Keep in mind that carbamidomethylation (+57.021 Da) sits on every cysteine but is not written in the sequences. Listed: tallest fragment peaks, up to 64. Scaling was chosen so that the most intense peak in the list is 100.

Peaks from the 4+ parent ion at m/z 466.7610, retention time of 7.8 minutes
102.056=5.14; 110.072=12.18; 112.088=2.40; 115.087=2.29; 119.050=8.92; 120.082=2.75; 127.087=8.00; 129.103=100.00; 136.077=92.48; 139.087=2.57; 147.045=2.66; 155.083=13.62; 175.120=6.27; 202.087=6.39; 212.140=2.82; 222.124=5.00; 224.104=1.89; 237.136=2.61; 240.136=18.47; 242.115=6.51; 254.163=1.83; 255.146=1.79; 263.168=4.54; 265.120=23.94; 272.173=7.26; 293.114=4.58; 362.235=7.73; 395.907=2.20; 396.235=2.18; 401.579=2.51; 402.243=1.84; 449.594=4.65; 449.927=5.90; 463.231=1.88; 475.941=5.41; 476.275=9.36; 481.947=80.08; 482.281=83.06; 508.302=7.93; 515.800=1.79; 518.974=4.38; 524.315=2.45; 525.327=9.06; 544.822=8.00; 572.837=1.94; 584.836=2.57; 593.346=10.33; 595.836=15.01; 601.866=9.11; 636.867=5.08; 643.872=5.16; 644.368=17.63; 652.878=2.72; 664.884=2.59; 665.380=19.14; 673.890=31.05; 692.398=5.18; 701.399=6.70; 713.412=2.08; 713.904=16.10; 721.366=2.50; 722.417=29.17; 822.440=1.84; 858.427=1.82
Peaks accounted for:
102.06,immonium E
112.09,immonium R-NH3
127.09,internal PG-CO
136.08,immonium Y
155.08,internal PG
175.12,y1
224.10,internal PGS-H2O
242.12,internal PGS
254.16,y2-H2O
255.15,y2-NH3
263.17,y4^2
265.12,a2
272.17,y2
293.11,b2
362.24,y6^2
401.58,y10^3
449.59,y12^3
449.93,y12^3+i
481.95,y13^3
482.28,y13^3+i
508.30,y4-NH3
525.33,y4
544.82,y9-NH3^2
593.35,y10-NH3^2
601.87,y10^2
636.87,y11-NH3^2
664.88,y12-H2O^2
665.38,y12-NH3^2
673.89,y12^2
713.41,y13-H2O^2
713.90,y13-NH3^2
722.42,y13^2
Peptide call: YEKPGSPPREVVPRPR
Certainty: 99%
Mass error: +1.8 ppm
Matched intensity: 66%
Cleavages seen: 8 of 15
Order not fixed by the main ion series: Y1-E2, G5-S6, P7-E10, P13-R14

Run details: Sample source (organism): Homo sapiens. Recorded for this sample: strain: normal human dermal fibroblasts; material: cell culture supernatant (secreted proteins); treatment: interleukin-1beta. The enzyme used for digestion was trypsin. Which fragmentation method? HCD.